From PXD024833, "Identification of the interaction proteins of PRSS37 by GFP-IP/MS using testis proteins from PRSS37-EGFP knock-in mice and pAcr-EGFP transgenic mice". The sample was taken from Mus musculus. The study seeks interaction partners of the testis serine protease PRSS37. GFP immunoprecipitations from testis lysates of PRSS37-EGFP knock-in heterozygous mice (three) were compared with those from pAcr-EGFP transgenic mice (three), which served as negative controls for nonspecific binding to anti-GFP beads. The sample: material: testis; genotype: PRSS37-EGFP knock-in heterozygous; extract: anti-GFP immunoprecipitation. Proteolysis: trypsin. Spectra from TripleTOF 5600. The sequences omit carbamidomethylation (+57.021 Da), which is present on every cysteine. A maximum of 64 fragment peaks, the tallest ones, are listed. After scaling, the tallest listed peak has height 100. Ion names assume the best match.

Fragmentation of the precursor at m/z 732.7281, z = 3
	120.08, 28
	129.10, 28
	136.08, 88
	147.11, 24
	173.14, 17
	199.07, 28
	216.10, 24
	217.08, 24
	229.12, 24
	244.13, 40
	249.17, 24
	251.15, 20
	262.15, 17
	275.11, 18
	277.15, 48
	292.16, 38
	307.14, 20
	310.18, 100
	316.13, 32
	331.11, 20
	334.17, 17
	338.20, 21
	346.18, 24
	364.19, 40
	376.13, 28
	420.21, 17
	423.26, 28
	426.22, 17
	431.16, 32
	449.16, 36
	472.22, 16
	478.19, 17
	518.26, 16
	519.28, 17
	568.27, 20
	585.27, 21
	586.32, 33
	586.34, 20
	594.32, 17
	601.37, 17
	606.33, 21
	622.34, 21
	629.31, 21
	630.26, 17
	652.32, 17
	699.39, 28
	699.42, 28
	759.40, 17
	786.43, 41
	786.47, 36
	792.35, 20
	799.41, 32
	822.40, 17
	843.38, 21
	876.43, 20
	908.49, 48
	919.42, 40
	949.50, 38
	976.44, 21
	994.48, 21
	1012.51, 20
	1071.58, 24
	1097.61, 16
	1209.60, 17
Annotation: Y immonium = 136.08 | b2-NH3 = 199.07 | b2 = 216.10 | y12++ = 699.39 | b7 = 799.41 | y8 = 908.49 | b9 = 1012.51 | y9 = 1071.58
Candidates, best first:
  SQRQELGVNLYGVQQHLAR, 0.90
Molecular formula: C94H154N32O29; Mass error: +3.0 ppm; Bond coverage: 5 of 18; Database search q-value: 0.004; Protein: Coiled-coil domain-containing protein 40 (Ccdc40, Q8BI79); Position in protein: 372-390; Species: Mus musculus; Observed mass: 2195.162 Da; Order not fixed by the main ion series: S1-Q2, R3-G7, V8-N9, G12-R19